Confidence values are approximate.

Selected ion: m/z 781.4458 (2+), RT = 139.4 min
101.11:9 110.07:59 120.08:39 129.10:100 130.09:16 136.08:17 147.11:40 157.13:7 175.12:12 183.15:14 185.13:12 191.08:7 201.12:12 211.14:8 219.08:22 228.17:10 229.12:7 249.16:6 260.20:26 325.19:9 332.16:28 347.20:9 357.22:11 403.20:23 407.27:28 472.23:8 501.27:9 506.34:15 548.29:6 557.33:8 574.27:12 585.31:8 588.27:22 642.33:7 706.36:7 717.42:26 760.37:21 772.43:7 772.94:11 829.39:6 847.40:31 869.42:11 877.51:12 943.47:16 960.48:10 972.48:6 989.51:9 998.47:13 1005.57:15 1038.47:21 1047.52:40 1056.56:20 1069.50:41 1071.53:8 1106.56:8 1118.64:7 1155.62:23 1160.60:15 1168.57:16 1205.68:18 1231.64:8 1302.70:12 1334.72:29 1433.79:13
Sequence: KVESLQEEIVFLK
Confidence: almost certain
Other candidates: -
Modified residues: none; Theoretical neutral mass: 1560.8763 Da; Matched intensity: 45%; Bonds covered: 11 of 12; Precursor neutral mass: 1560.877 Da; Residues the ladder does not order: none
Fragment ions:
| m/z | ion |
|---|---|
| 129.10 | y1-H2O |
| 147.11 | y1 |
| 120.08 | imm. F |
| 1334.72 | y11 |
| 407.27 | y3 |
| 260.20 | y2 |
| 1155.62 | b10 |
| 1056.56 | b9 |
| 1205.68 | y10 |
| 130.09 | y1-NH3 |
| 943.47 | b8 |
| 1005.57 | y8 |
| 506.34 | y4 |
| 1433.79 | y12 |
| 1302.70 | b11 |
| 877.51 | y7 |
| 357.22 | b3 |
| 772.94 | precursor-NH3^2 |
| 228.17 | b2 |
| 101.11 | a1 |
| 211.14 | b2-NH3 |
| 472.23 | b8^2 |
| 557.33 | b5 |
| 772.43 | precursor-H2O^2 |
| 1118.64 | y9 |
Another precursor seems to contribute: LDNC[+57.0215]HSTPIHVAEYMLDTAR (3+, m/z 781.70): y1 175.12, b2 229.12, y3 347.20, y6 706.36, y7 869.42, y8 998.47, b9 1038.47, y9 1069.50, y10 1168.57

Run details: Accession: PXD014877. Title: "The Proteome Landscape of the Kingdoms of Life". The sample: organism: Gallus gallus; fraction: high-pH fraction 7. Protein cleavage by trypsin. Instrument: Q Exactive; fragmentation: HCD.